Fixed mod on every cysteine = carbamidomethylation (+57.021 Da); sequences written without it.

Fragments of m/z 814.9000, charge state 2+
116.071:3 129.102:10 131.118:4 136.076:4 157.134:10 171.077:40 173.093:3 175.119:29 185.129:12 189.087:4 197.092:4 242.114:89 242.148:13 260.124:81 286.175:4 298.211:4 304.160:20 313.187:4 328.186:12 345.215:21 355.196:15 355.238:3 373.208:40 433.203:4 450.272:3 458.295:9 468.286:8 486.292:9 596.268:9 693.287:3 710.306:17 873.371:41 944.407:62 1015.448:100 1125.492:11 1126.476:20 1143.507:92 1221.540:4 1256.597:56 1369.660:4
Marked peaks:
- 175.119: y1+ +R
- 304.160: y2+ +E
- 433.203: y3+ +E
- 596.268: y4+ +Y
- 710.306: y5+ +N
- 873.371: y6+ +Y
- 944.407: y7+ +A
- 1015.448: y8+ +A
- 1143.507: y9+ +Q
- 1256.597: y10+ +L
- 1369.660: y11+ +L
- 189.087: b2+ +ST
- 260.124: b3+ +A
- 373.208: b4+ +L
- 486.292: b5+ +L
- 693.287: y5-NH3+
- 1125.492: y9-H2O+
- 1126.476: y9-NH3+
- 171.077: b2-H2O+
- 242.114: b3-H2O+
- 355.196: b4-H2O+
- 468.286: b5-H2O+
- 345.215: a4+
- 458.295: a5+
- 157.134: internal AL-CO
- 173.093: internal TA
- 185.129: internal AL
- 242.148: internal LQ
- 286.175: internal TAL
- 298.211: internal ALL
- 313.187: internal LQA
- 136.076: imm Y
Best candidate: STALLQAAYNYEER
Confidence: 99%
Elemental formula: C71H109N19O25 | Theoretical neutral mass: 1627.7842 Da | Precursor error: +0.8 ppm | Matched intensity: 95% | Cleavages seen: 12 of 13 | Neutral mass: 1627.785 Da

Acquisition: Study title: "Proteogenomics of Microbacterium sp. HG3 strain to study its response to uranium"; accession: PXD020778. Sample source (organism): Microbacterium sp. Sample details: strain: HG3. Cleaved with trypsin. Acquisition was done on Q Exactive HF.